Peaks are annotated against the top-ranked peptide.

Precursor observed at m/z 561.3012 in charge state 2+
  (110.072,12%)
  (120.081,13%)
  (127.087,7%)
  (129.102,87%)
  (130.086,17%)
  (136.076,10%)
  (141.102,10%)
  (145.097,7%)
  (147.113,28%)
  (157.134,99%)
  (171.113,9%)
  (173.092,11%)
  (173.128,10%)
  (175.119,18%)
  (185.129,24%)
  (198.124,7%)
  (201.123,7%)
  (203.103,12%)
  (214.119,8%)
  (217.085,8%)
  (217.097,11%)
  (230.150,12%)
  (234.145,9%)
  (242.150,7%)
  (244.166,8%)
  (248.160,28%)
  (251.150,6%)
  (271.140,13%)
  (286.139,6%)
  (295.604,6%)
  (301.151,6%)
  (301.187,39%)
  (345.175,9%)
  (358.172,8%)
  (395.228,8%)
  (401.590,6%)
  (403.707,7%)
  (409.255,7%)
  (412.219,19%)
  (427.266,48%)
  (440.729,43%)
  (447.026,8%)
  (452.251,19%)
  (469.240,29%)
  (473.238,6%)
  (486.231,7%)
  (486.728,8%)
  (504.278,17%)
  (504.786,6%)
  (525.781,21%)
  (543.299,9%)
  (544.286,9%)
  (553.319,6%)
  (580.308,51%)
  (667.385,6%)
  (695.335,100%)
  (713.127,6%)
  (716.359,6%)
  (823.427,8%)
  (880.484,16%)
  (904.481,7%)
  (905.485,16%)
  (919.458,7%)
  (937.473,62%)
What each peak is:
120.08,F immonium
129.10,y1-H2O
130.09,y1-NH3
147.11,y1
157.13,a2
185.13,b2
230.15,y2-H2O
248.16,y2
358.17,int K(gg)D
395.23,y3
409.26,b3-H2O
427.27,b3
452.25,y4
469.24,y8 2+
486.23,int K(gg)DGA
525.78,y9 2+
580.31,y6
695.34,y7
919.46,y8-H2O
937.47,y8
Ranked matches:
- ALK(gg)DGAGFTK (near certain, 99%)
Modified residues: a diglycine remnant of ubiquitin on K3 | Elemental formula: C49H80N14O16 | Calculated monoisotopic mass: 1120.5877 Da | Error: +0.2 ppm | Bond coverage: 8 of 9 | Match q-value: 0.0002 | Protein match: ATP synthase subunit gamma (A0A0F7SJ90) | Protein positions: 205-214 | Order not shown by the fragments: G5-A6

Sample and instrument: The sample originates from Phaffia rhodozyma. Sample conditions: strain: CBS 6938; genotype: wild type; material: cells; time: 12 h culture; extract: K-ε-GG ubiquitin remnant peptide enrichment. Peptides were produced with trypsin as the protease. Note that the data were acquired on Q Exactive HF-X with HCD fragmentation.